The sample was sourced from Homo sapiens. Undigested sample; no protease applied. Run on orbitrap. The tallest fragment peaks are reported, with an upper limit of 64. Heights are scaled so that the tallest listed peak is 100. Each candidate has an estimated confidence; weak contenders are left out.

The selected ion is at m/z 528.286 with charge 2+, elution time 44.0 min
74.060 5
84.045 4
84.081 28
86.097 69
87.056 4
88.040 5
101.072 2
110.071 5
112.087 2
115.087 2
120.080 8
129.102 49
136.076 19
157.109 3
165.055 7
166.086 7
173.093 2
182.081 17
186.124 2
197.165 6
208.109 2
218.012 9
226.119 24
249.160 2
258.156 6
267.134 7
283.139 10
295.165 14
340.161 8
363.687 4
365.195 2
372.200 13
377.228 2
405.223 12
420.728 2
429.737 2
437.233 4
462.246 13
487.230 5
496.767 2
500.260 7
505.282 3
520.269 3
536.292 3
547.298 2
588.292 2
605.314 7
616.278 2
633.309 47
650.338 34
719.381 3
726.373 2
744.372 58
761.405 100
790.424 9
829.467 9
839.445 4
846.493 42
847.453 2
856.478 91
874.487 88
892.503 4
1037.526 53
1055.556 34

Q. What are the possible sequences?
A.
1. RTFGGNKLY (prob. 0.99)

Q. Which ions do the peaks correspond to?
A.
74.060 → imm. T
84.081 → imm. K-NH3
86.097 → imm. L/I
87.056 → imm. N
112.087 → imm. R-NH3
120.080 → imm. F
136.076 → imm. Y
182.081 → y1
258.156 → b2
295.165 → y2
372.200 → b7-H2O 2+
377.228 → a3
405.223 → b3
462.246 → b4
605.314 → a6
616.278 → b6-NH3
633.309 → b6
744.372 → b7-NH3
761.405 → b7
846.493 → a8
856.478 → b8-H2O
874.487 → b8
1055.556 → prec

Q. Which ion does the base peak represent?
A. Ion b7 is the peak at m/z 761.405: the first 7 residues (RTFGGNK), charge 1+.

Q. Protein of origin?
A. Dihydroxyacetone phosphate acyltransferase (GNPAT, O15228), residues 211 to 219.

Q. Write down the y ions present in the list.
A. y1 and y2.